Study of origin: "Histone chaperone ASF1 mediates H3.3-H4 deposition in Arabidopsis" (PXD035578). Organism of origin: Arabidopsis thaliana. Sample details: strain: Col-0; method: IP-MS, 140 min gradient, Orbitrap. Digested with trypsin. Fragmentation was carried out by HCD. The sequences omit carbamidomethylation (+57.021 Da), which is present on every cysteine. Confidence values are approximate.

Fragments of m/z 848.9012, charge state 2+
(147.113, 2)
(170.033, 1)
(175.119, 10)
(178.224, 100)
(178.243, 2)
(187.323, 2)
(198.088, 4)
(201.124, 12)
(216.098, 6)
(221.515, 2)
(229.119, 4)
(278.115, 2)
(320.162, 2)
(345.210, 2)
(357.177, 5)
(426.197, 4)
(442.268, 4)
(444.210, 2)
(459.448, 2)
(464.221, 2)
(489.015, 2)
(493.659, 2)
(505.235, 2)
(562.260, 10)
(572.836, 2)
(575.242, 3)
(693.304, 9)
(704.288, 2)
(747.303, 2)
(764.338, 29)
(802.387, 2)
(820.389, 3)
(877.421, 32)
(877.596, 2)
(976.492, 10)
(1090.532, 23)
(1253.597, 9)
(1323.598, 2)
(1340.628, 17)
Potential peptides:
* DLQSYNVIAMGSQDR	99%
Mods: none
Molecular formula: C70H113N21O26S
Order not fixed by the main ion series: D1-L2, S12-D14
Explained peaks: 175.119 y1+, 505.235 y4+, 562.260 y5+, 693.304 y6+, 764.338 y7+, 877.421 y8+, 976.492 y9+, 1090.532 y10+, 1253.597 y11+, 1340.628 y12+, 229.119 b2+, 357.177 b3+, 444.210 b4+, 820.389 b7+, 747.303 y7-NH3+, 1323.598 y12-NH3+, 426.197 b4-H2O+, 704.288 b6-NH3+, 201.124 a2+, 198.088 int QS-H2O, 216.098 int QS, 278.115 int YN